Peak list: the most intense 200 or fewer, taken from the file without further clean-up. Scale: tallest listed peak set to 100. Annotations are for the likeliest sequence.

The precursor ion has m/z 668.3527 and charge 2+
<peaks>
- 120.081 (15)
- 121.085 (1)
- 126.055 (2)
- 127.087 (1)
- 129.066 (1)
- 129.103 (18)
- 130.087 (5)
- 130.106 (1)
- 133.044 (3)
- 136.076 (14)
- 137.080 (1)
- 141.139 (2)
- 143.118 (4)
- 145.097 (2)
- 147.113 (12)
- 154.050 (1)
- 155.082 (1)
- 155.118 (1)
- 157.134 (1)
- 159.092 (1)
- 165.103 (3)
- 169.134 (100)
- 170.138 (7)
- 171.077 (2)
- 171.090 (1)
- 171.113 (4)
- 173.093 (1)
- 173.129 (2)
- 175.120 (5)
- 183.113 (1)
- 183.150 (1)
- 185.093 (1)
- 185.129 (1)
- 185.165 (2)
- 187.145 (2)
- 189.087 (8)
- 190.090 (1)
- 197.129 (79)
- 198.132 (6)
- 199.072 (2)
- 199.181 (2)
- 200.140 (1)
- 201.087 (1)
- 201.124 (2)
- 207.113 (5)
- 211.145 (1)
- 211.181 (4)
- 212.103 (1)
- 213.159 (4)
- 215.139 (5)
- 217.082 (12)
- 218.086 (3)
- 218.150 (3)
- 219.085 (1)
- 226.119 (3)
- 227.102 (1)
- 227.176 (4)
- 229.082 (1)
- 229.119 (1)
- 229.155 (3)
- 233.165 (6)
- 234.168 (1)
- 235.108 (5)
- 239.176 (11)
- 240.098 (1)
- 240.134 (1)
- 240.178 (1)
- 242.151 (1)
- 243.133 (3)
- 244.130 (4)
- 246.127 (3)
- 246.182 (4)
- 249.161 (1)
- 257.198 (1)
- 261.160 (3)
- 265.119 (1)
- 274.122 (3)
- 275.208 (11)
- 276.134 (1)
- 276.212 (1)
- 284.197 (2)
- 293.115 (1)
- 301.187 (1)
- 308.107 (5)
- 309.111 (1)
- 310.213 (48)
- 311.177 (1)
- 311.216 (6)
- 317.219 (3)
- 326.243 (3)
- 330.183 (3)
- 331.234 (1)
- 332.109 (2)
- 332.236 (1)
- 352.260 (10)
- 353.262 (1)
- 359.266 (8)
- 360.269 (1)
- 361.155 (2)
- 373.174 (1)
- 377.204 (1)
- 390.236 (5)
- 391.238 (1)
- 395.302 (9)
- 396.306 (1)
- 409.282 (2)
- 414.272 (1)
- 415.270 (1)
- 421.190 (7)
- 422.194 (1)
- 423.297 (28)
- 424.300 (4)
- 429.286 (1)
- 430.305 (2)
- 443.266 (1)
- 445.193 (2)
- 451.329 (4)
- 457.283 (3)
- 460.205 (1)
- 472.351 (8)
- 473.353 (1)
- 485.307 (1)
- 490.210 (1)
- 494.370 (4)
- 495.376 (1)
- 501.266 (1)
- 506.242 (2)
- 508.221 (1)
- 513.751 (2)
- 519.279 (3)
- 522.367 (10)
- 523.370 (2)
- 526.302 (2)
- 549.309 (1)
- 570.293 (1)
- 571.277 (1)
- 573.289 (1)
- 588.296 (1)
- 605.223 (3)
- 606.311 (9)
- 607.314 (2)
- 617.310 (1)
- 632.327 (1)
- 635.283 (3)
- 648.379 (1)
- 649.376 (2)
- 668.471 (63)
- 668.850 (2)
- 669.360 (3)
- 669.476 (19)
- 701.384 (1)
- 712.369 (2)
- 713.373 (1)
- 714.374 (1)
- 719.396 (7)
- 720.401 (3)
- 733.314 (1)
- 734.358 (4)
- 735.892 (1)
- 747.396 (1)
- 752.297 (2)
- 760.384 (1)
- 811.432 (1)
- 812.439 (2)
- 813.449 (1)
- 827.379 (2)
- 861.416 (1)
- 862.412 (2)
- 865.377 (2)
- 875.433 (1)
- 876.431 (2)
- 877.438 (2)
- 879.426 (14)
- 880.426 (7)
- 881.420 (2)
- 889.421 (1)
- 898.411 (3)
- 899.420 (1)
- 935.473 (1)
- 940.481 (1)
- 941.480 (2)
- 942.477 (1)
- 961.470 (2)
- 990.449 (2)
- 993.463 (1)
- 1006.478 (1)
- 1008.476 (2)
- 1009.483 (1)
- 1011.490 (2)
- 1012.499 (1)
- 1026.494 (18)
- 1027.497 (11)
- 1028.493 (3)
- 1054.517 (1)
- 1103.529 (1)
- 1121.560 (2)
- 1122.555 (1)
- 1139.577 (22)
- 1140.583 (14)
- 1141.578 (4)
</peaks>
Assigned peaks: y1+ +K (147.113); y2+ +K (275.208); y3+ +D (390.236); y4+ +E (519.279); y5+ +S (606.311); y6+ +L (719.396); y7+ +C(cam) (879.426); y8+ +F (1026.494); y8++ (513.751); y9+ +L (1139.577); y9++ (570.293); b2+ +(+26)-AV (197.129); b3+ +L (310.213); b4+ +F (457.283); b5+ +C(cam) (617.310); y1-H2O+ (129.103); y1-NH3+ (130.087); y2-H2O+ (257.198); y4-H2O+ (501.266); y5-H2O+ (588.296); y6-H2O+ (701.384); y7-H2O+ (861.416); y8-H2O+ (1008.476); y9-H2O+ (1121.560); a2+ (169.134); a4+ (429.286); LS-CO internal (173.129); LS-H2O internal (183.113); VL-CO internal (185.165); SE-CO internal (189.087); SE-H2O internal (199.072); LS internal (201.124); VL internal (213.159); SE internal (217.082); LF-CO internal (233.165); DK internal (244.130); C(cam)L-CO internal (246.127); LF internal (261.160); C(cam)L internal (274.122); FC(cam) internal (308.107); SED internal (332.109); C(cam)LS internal (361.155); EDK internal (373.174); LFC(cam) internal (421.190); LSED internal (445.193); SEDK internal (460.205); FC(cam)LS internal (508.221); F immonium (120.081); C(cam) immonium (133.044); F immonium 13C (121.085); y1-H2O+ 13C (130.106); a2+ 13C (170.138); SE-CO internal 13C (190.090); b2+ 13C (198.132); SE internal 13C (218.086); LF-CO internal 13C (234.168); y2+ 13C (276.212); FC(cam) internal 13C (309.111); b3+ 13C (311.216); y3+ 13C (391.238); LFC(cam) internal 13C (422.194); y5+ 13C (607.314); y6+ 13C (720.401); y7+ 13C (880.426); y8-H2O+ 13C (1009.483); y8+ 13C (1027.497); y8+ 13C2 (1028.493); y9-H2O+ 13C (1122.555); y9+ 13C (1140.583); y9+ 13C2 (1141.578)
Top hit: (+26)-AVLFC(cam)LSEDKK
ID confidence: 0.85
Other candidates: something else [0.15]
PTMs: an acetaldehyde adduct on the N-terminus and carbamidomethylation on C5; Error: +0.3 ppm; Intensity explained: 57%; Backbone bonds with an ion: 9 of 10; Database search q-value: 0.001; Protein's organism: Homo sapiens

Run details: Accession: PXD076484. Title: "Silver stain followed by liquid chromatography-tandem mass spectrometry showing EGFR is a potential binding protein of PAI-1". The origin of the sample is Homo sapiens. The protease here was trypsin. Instrument: Q Exactive Plus (fragmentation by HCD).